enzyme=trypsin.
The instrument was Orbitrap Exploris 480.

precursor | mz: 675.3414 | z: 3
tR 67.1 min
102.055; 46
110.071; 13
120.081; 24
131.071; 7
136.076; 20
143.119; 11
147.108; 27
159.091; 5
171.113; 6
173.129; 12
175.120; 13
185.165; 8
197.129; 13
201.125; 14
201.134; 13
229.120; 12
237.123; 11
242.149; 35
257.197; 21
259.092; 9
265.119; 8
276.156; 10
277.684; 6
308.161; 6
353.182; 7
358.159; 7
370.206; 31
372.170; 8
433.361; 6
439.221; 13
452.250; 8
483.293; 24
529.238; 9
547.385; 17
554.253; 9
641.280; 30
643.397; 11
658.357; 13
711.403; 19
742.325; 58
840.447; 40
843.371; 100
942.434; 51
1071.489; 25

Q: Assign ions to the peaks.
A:
* 276.16 = y2 +EK
* 439.22 = y3 +Y
* 554.25 = y4 +D
* 641.28 = y5 +S
* 742.33 = y6 +T
* 843.37 = y7 +T
* 942.43 = y8 +V
* 1071.49 = y9 +E
* 242.15 = b2 +IQ
* 370.21 = b3 +Q
* 483.29 = b4 +I
* 711.40 = b6 +VE
* 840.45 = b7 +E
* 353.18 = b3-17
* 173.13 = int(VT-28)
* 201.13 = int(VT)
* 229.12 = int(VE)
* 259.09 = int(EE)
* 358.16 = int(VEE)
* 102.06 = immonium E
* 136.08 = immonium Y

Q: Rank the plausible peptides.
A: IQQIVEELEVTTSDYEK
ID confidence: very strong, 99%

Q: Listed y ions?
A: y2, y3, y4, y5, y6, y7, y8 and y9.